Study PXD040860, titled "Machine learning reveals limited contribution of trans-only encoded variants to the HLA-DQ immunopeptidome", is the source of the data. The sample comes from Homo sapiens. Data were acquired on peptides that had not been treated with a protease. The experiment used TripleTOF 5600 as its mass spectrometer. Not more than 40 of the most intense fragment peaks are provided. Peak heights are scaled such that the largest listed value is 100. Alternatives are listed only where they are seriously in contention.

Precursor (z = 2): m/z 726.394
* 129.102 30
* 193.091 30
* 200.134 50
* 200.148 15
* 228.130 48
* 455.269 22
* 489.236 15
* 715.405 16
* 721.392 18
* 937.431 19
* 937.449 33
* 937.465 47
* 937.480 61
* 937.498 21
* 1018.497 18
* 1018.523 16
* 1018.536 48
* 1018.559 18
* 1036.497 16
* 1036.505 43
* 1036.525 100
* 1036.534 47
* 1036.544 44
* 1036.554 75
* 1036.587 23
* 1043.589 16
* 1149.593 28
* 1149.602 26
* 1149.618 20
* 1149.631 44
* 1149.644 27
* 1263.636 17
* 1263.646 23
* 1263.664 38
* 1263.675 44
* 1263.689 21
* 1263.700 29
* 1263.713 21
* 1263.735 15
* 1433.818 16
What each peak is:
* 721.392 = b7+
* 937.465 = b9+ +TD
* 1036.534 = b10+ +V
* 1149.618 = b11+ +I
* 1263.664 = b12+ +N
* 1018.523 = b10-H2O+
Putative peptide: GYTGKTITDVINIG
Confidence in the match: fairly confident
Modifications: none; Molecular formula: C64H106N16O22; Bonds covered: 5 of 13; From protein: Glucose-6-phosphate isomerase (GPI, P06744); Protein positions: 143-156; Species: Homo sapiens; Neutral mass: 1450.773 Da; Residues the ladder does not order: G1-I7, T8-D9, I13-G14